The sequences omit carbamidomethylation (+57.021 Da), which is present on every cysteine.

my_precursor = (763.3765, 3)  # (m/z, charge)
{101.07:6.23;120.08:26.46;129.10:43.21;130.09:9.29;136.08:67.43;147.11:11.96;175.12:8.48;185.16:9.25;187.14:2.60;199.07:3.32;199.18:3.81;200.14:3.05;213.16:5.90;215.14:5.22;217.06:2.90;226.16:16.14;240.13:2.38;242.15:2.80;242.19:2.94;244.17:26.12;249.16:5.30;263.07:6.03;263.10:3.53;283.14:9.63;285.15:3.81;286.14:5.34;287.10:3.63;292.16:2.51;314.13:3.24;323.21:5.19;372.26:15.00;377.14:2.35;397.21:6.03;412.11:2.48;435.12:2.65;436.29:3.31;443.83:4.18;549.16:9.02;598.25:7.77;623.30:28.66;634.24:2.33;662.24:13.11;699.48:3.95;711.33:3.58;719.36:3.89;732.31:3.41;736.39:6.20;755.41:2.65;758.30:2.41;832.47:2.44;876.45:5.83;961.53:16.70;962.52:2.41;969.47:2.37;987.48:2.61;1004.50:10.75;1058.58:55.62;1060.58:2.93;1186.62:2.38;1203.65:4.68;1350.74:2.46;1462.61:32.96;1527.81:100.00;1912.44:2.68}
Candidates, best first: {"M[Oxidation]DDGNIIYFDNSSTTLIKPK": "near certain"}
Molecular formula: C100H158N24O35S; Error: +1.5 ppm; Matched intensity: 42%; Cleavages seen: 10 of 19; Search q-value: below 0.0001; Protein match: Putative cysteine desulfurase family protein (TPHV1_150046, A0A0B7GRC4); Location: 1-20; Measured neutral mass: 2287.108 Da
Ion assignments:
y1 +K	147.11
y2 +P	244.17
y3 +K	372.26
y6 +TLI	699.48
y11	1203.65
y12 +F	1350.74
b2 +M[Oxidation]D	263.07
b4 +DG	435.12
b5 +N	549.16
b6 +I	662.24
y1-H2O	129.10
y1-NH3	130.09
y2-H2O	226.16
y11-NH3	1186.62
b2-CH4SO	199.07
b6-CH4SO	598.25
b7-CH4SO	711.33
b7-NH3	758.30
int(GNI)	285.15
int(DGN)	287.10
int(FDN)	377.14
Imm-F	120.08
Imm-Y	136.08
Another precursor seems to contribute: GDIYKGELQLIPPKLPESYK, 3+, precursor 763.42. Ions: b3 286.14, y3 397.21, y5 623.30, y6 736.39, b8 876.45, y8 961.53, b9 1004.50, y9 1058.58

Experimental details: Experimental condition: material: cell pellet. The digestion used trypsin. Instrument: Q Exactive.